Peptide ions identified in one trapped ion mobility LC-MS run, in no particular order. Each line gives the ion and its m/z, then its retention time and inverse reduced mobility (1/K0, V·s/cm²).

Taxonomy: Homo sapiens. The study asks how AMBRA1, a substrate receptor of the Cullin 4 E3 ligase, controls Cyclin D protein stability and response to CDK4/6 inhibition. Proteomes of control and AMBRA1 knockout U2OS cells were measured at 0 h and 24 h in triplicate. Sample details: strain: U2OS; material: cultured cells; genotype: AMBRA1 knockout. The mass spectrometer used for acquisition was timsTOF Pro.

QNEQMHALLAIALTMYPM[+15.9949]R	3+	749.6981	31.7	1.009
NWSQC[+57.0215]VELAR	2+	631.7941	16.6	0.972
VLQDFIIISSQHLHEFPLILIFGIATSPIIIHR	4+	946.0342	46.8	1.185
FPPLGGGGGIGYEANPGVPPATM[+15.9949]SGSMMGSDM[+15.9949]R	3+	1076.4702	25.6	1.086
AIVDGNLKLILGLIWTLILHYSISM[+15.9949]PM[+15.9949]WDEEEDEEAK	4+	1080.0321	47.1	1.000
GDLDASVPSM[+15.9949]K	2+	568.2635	9.4	0.880
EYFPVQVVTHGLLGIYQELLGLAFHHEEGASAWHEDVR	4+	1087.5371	46.9	1.163
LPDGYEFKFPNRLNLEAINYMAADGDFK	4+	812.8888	32.1	0.921
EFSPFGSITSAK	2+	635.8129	21.5	0.954
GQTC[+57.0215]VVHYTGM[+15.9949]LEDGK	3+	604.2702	13.0	0.863
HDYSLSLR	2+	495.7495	11.7	0.878
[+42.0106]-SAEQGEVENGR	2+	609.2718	5.6	0.923
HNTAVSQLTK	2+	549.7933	3.8	0.869
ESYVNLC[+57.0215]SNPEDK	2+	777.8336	13.6	1.032
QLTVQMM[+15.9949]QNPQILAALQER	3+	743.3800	26.7	1.003
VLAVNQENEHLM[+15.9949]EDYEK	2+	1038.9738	14.1	1.202
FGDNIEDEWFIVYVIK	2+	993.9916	38.3	1.161
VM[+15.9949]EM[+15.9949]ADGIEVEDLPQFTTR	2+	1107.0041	24.2	1.237
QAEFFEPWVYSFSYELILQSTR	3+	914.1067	43.8	1.119
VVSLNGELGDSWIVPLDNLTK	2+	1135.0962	34.9	1.254
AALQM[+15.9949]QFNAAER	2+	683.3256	12.3	0.980
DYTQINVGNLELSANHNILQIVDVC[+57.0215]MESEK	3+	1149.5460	36.1	1.098
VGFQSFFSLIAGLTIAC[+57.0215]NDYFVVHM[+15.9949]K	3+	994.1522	46.3	1.065
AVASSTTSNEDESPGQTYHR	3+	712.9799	6.4	0.928
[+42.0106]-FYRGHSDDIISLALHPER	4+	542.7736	23.6	0.905
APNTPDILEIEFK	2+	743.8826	26.6	1.023
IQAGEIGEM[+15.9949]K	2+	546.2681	7.4	0.869
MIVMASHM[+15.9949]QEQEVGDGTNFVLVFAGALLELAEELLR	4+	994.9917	47.3	1.155
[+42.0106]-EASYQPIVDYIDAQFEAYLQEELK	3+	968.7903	43.0	1.043
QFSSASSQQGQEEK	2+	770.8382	1.0	1.008
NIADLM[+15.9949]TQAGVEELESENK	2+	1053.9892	21.2	1.187
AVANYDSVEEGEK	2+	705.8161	9.4	0.974
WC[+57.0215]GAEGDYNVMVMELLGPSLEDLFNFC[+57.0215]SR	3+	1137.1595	47.0	1.119
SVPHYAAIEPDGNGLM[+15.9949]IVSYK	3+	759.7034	22.4	0.929
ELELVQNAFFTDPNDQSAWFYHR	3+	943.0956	32.0	1.025
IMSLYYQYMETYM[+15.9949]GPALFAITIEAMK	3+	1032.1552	42.6	1.226
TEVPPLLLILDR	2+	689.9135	36.7	0.985
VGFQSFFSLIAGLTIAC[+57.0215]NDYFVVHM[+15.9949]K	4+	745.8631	46.9	0.980
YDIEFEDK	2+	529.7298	15.4	0.858
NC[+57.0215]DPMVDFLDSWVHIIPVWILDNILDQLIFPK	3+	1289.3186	47.4	1.243
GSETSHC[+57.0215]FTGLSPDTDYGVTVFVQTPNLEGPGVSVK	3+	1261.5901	29.4	1.144
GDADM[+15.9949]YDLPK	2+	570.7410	11.4	0.885
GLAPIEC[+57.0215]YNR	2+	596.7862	14.6	0.916
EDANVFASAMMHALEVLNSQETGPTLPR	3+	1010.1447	41.3	1.068
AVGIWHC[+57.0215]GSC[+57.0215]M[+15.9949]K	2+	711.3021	10.2	1.000
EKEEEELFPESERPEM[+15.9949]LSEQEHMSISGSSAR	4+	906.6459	18.9	1.070
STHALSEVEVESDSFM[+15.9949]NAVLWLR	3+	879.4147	31.2	0.988
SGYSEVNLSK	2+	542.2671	9.9	0.854
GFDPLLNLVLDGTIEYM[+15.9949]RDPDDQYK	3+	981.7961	37.4	0.980
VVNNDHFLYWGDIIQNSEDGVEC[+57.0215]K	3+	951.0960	28.0	1.054
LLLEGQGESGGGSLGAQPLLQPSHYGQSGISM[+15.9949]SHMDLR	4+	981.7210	24.5	1.221
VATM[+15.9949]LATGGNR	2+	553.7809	5.7	0.867
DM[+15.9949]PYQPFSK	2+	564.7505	12.2	0.878
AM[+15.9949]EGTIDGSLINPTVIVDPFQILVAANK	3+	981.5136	42.1	1.079
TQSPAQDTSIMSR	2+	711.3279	10.7	0.982
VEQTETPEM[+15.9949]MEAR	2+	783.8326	9.0	1.000
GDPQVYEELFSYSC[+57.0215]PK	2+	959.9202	25.9	1.147
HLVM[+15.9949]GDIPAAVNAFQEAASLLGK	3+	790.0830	36.4	0.941
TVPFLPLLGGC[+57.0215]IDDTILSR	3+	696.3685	38.9	0.922
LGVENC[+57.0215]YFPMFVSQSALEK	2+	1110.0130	30.9	1.241
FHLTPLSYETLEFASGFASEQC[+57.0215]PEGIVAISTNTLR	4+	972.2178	37.8	1.001
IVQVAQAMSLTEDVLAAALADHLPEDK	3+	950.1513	42.9	1.152